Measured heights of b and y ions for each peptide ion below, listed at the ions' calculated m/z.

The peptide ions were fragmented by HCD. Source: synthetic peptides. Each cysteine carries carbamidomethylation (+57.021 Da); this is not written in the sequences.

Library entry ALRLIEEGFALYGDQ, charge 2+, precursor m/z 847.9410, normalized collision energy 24
147.076	44	y1
185.128	1	b2
262.103	26	y2
319.125	46	y3
341.230	5	b3
441.756	1	b8++
454.314	3	b4
482.188	86	y4
515.290	7	b9++
550.809	27	b10++
567.398	24	b5
595.272	30	y5
607.351	16	b11++
666.309	15	y6
688.882	8	b12++
696.440	16	b6
717.393	2	b13++
755.880	1	y13++
774.906	7	b14++
813.378	3	y7
825.483	17	b7
870.399	7	y8
882.504	7	b8
999.442	5	y9
1029.573	27	b9
1100.610	49	b10
1128.484	7	y10
1213.694	100	b11
1241.568	1	y11
1354.652	1	y12
1376.757	57	b12
1433.779	14	b13
1510.754	1	y13
1548.806	16	b14

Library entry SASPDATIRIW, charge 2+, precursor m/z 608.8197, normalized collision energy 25
159.076	11	b2
205.097	5	y1
246.108	13	b3
318.181	2	y2
343.161	1	b4
437.743	1	y7++
450.233	1	b9++
458.188	1	b5
474.282	6	y3
486.269	100	y8++
506.775	1	b10++
529.225	2	b6
529.785	45	y9++
587.366	7	y4
630.273	1	b7
688.414	12	y5
743.357	1	b8
759.451	12	y6
874.478	11	y7
899.458	3	b9
971.531	33	y8
1012.542	4	b10
1058.563	8	y9

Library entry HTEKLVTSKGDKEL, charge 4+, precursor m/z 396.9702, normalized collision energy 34
132.102	37	y1
239.114	100	b2
248.629	3	b4++
261.145	2	y2
305.171	30	b5++
326.182	2	y9+++
342.198	2	b9+++
345.195	11	y6++
354.706	10	b6++
368.156	25	b3
388.711	16	y7++
389.239	13	y3
439.235	37	y8++
442.245	4	b12+++
448.745	3	b8++
483.272	2	y13+++
485.260	5	b13+++
488.769	16	y9++
496.251	41	b4
504.266	6	y4
545.311	2	y10++
561.288	35	y5
598.817	2	b11++
609.336	14	b5
662.865	2	b12++
689.383	17	y6
708.404	3	b6
776.415	17	y7
877.463	18	y8
976.531	3	y9

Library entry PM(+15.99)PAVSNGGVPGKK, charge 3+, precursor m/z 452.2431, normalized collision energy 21
147.113	2	y1
215.145	15	y4++
245.095	32	b2
321.700	6	y7++
378.722	13	y8++
413.185	13	b4
422.238	10	y9++
429.282	100	y4
471.772	2	y10++
512.254	27	b5
528.350	6	y5
555.817	62	y12++
585.372	13	y6
599.286	12	b6
642.393	23	y7
713.329	2	b7
756.436	6	y8
827.372	29	b9
843.468	2	y9
926.440	3	b10